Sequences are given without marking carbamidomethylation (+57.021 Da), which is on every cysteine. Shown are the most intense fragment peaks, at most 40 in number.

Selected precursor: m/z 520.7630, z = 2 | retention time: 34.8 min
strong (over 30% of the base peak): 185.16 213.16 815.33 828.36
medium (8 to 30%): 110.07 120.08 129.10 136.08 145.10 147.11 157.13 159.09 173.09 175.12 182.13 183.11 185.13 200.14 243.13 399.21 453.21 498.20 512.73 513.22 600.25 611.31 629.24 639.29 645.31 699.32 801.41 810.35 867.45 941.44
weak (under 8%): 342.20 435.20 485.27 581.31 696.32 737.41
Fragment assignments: a2+ 185.16; y7+ 828.36; b2+ 213.16; immonium W 159.09; int. EVSH 453.21; y6+ 699.32; y5+ 600.25; y8+ 941.44; y7-H2O+ 810.35; immonium H 110.07; y4+ 513.22; int. IE 243.13; b3+ 342.20
Leading candidate: VIEVSHWGN
Est. probability: 99%
Mods: none | Formula: C47H69N13O14 | Calculated monoisotopic mass: 1039.5087 Da | Precursor error: +2.6 ppm | Intensity explained: 51% | Bond coverage: 5 of 8 | Organism: Mus musculus | Neutral mass: 1039.511 Da

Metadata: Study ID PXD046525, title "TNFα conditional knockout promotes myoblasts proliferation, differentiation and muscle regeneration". The sample was obtained from Mus musculus. Recorded for this sample: material: primary myoblasts; genotype: floxed control (Tnf flox); time: 2 days differentiation; extract: cytoplasmic protein fraction. The proteins were cleaved with trypsin. These are HCD spectra acquired on Orbitrap Exploris 480.